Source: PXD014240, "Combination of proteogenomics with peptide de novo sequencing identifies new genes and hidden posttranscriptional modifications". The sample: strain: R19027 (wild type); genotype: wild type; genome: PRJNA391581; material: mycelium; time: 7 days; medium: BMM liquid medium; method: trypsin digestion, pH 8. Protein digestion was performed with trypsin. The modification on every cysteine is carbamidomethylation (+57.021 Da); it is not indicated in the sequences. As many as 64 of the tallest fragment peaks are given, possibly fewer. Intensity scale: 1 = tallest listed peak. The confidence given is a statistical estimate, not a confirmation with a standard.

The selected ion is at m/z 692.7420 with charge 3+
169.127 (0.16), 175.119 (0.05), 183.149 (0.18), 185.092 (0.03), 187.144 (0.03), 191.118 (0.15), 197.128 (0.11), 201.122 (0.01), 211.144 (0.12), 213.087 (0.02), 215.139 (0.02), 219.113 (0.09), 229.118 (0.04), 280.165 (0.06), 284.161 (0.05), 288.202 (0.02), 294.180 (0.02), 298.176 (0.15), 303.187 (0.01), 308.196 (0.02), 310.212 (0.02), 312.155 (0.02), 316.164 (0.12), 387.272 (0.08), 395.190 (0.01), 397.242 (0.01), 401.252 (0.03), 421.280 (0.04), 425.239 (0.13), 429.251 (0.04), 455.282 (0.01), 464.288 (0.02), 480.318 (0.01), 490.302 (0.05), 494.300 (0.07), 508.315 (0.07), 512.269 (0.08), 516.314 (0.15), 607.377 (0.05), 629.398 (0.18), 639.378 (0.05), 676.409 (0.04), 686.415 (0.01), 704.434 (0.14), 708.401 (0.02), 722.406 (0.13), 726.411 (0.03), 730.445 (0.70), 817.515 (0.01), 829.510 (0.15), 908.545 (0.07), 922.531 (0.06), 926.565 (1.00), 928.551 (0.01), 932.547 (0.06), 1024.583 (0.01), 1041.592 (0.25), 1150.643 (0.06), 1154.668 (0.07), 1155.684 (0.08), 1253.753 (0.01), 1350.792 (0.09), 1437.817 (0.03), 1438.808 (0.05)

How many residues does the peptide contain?
The peptide has 19 residues.

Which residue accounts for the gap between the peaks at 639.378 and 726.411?
A residue mass of 87.032, that of serine (S), matches the observed gap of 87.033.

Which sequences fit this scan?
1. AFPLPISPVIDPVTLEVIR [0.99]

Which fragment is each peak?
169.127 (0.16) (?), 175.119 (0.05) (y1), 183.149 (0.18) (int(PL-CO)), 185.092 (0.03) (int(SP)), 187.144 (0.03) (int(TL-CO)), 191.118 (0.15) (a2), 197.128 (0.11) (int(PV)), 201.122 (0.01) (int(IS)), 211.144 (0.12) (int(PL)), 213.087 (0.02) (int(DP)), 215.139 (0.02) (int(TL)), 219.113 (0.09) (b2), 229.118 (0.04) (int(ID)), 280.165 (0.06) (int(PIS-H2O)), 284.161 (0.05) (int(SPV)), 288.202 (0.02) (y2), 294.180 (0.02) (?), 298.176 (0.15) (int(PIS)), 303.187 (0.01) (?), 308.196 (0.02) (int(PLP)), 310.212 (0.02) (int(PVI)), 312.155 (0.02) (int(DPV)), 316.164 (0.12) (b3), 387.272 (0.08) (y3), 395.190 (0.01) (?), 397.242 (0.01) (int(ISPV)), 401.252 (0.03) (a4), 421.280 (0.04) (int(PLPI)), 425.239 (0.13) (int(PVID)), 429.251 (0.04) (b4), 455.282 (0.01) (int(LEVI)), 464.288 (0.02) (?), 480.318 (0.01) (?), 490.302 (0.05) (?), 494.300 (0.07) (?), 508.315 (0.07) (int(PLPIS)), 512.269 (0.08) (?), 516.314 (0.15) (y4), 607.377 (0.05) (int(PISPVI)), 629.398 (0.18) (y5), 639.378 (0.05) (b6), 676.409 (0.04) (?), 686.415 (0.01) (?), 704.434 (0.14) (?), 708.401 (0.02) (b7-H2O), 722.406 (0.13) (?), 726.411 (0.03) (b7), 730.445 (0.70) (y6), 817.515 (0.01) (?), 829.510 (0.15) (y7), 908.545 (0.07) (y8-H2O), 922.531 (0.06) (b9), 926.565 (1.00) (y8), 928.551 (0.01) (?), 932.547 (0.06) (?), 1024.583 (0.01) (?), 1041.592 (0.25) (y9), 1150.643 (0.06) (b11), 1154.668 (0.07) (y10), 1155.684 (0.08) (?), 1253.753 (0.01) (y11), 1350.792 (0.09) (y12), 1437.817 (0.03) (y13), 1438.808 (0.05) (y13 13C)

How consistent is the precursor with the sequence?
A theoretical m/z of 692.7416 puts the error at +0.5 ppm.

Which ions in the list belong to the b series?
b2, b3, b4, b6, b7, b9 and b11.